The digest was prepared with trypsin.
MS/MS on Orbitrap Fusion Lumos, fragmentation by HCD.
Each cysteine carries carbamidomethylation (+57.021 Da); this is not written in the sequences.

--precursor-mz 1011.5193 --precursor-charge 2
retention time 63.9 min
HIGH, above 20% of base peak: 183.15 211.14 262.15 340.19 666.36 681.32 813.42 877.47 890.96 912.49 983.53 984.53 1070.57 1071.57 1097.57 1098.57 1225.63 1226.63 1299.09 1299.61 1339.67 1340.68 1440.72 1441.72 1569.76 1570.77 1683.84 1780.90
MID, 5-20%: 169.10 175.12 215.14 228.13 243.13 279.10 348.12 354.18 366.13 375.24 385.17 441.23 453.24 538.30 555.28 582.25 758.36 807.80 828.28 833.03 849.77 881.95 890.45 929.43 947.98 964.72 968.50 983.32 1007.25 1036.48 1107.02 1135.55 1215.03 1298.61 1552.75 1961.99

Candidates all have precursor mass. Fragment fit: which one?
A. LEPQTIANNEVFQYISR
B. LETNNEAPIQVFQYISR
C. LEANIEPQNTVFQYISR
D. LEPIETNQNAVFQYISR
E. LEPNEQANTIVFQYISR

Candidate D: LEPIETNQNAVFQYISR.

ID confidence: confident
Ion assignments:
175.12,y1
262.15,y2
375.24,y3
538.30,y4
666.36,y5
813.42,y6
912.49,y7
983.53,y8
1097.57,y9
1225.63,y10
1339.67,y11
1440.72,y12
1569.76,y13
890.45,y15++
243.13,b2
340.19,b3
1552.75,y13-NH3
215.14,a2
441.23,internal-PIET
555.28,internal-PIETN